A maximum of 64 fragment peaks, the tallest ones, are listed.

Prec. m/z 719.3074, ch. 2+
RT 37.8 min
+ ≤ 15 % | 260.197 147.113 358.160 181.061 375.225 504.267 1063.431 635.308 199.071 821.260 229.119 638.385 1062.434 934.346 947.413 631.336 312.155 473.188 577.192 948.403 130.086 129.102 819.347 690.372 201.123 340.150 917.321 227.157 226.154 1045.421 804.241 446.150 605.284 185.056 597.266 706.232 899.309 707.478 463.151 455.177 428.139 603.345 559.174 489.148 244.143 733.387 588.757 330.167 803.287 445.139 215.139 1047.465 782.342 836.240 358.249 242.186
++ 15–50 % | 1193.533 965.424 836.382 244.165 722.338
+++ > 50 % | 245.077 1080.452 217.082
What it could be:
1. DEIDENSMEDIK 99%
Molecular formula: C57H92N14O27S; Calculated monoisotopic mass: 1436.5977 Da; Error: +1.8 ppm; Matched intensity: 81%; Source protein: Chloride intracellular channel protein 4 (CLIC4, Q9Y696); Position in protein: 161-172; Stretches of unproven order: D1-E2
Fragment annotation:
b2	245.077
y9	1080.452
a2	217.082
y10	1193.533
y8	965.424
y7	836.382
y6	722.338
y2	260.197
y1	147.113
b3	358.160
y3	375.225
y4	504.267
y9-NH3	1063.431
y5	635.308
internal ID	229.119
y9-H2O	1062.434
b8	934.346
y8-H2O	947.413
b4	473.188
y8-NH3	948.403
y1-NH3	130.086
y1-H2O	129.102
internal ID-CO	201.123
b3-H2O	340.150
b8-NH3	917.321
internal DENS	446.150
y10++	597.266
internal SMED	463.151
b4-H2O	455.177
y10-NH3++	588.757
a3	330.167
y2-H2O	242.186

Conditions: The material is from Homo sapiens. Precursors were fragmented using HCD.